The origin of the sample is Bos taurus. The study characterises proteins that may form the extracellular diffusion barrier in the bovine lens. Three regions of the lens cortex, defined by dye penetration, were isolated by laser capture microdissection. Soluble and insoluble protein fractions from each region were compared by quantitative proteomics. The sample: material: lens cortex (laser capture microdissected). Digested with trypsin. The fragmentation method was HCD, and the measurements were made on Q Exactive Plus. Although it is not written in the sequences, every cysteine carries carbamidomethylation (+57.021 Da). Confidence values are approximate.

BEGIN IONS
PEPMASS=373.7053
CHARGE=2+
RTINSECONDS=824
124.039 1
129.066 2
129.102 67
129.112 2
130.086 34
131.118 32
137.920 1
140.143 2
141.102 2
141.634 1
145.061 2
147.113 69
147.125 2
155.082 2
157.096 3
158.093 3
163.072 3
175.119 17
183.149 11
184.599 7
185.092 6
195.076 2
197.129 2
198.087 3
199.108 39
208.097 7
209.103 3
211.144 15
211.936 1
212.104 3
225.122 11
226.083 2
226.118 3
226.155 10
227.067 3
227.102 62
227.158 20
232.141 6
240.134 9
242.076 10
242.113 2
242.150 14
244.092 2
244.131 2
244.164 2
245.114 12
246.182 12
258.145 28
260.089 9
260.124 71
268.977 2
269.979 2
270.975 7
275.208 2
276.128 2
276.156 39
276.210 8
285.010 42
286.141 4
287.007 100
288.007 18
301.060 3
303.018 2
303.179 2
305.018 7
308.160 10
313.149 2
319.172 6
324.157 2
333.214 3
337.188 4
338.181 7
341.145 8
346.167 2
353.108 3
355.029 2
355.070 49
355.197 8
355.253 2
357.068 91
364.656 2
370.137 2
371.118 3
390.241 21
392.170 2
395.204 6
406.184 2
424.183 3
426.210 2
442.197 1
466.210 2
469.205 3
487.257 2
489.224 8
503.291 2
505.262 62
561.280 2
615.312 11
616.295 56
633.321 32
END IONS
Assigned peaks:
ion	m/z
y1	147.113
y2	246.182
y3	333.214
y5	505.262
y6	633.321
b2	242.150
y1-H2O	129.102
y1-NH3	130.086
y5-H2O²⁺	244.131
y6-H2O	615.312
y6-NH3	616.295
y6-H2O²⁺	308.160
b2-NH3	225.122
internal-DGS-H2O	242.076
internal-DGS	260.089
Best candidate: LQDGSVK
Assignment confidence: 99%
Modified residues: none
Formula: C31H55N9O12
Calculated monoisotopic mass: 745.3970 Da
Error: -1.3 ppm
Matched intensity: 31%
Cleavages seen: 5 of 6
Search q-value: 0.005
From protein: Protein-L-isoaspartate(D-aspartate) O-methyltransferase (PCMT1, P15246)
Neutral mass: 745.396 Da